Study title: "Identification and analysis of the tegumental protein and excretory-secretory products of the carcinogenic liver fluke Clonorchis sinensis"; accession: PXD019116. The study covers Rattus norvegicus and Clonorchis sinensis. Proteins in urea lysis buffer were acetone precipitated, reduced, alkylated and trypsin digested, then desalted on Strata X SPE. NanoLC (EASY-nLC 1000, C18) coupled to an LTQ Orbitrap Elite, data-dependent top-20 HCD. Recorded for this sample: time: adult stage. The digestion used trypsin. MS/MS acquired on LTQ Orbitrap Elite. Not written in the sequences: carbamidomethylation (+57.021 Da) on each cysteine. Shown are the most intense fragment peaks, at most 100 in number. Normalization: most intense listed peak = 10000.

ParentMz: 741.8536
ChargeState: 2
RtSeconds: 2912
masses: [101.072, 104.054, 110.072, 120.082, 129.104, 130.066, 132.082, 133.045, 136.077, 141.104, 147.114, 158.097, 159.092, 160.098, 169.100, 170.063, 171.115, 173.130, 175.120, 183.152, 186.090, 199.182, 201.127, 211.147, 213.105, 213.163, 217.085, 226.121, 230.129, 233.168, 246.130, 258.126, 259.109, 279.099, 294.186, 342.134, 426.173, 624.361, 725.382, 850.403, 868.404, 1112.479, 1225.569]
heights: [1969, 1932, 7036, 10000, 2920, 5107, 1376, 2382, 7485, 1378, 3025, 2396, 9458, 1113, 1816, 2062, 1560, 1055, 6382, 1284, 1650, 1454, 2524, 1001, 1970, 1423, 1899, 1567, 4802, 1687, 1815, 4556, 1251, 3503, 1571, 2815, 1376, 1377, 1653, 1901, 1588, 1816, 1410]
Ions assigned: 104.054: immonium M, 120.082: immonium F, 159.092: immonium W, 160.098: immonium W iso1, 175.120: y1, 230.129: a2, 258.126: b2, 850.403: y7, 1112.479: y9, 1225.569: y10
Candidate sequences:
1. WALFDSMWAAER - fairly high, 90%
Molecular formula: C69H95N17O18S | Theoretical neutral mass: 1481.6762 Da | Precursor error: +11.1 ppm | Intensity explained: 37% | Bond coverage: 4 of 11 | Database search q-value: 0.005 | Residues whose order the peaks leave open: W1-A2, F4-D5, S6-E11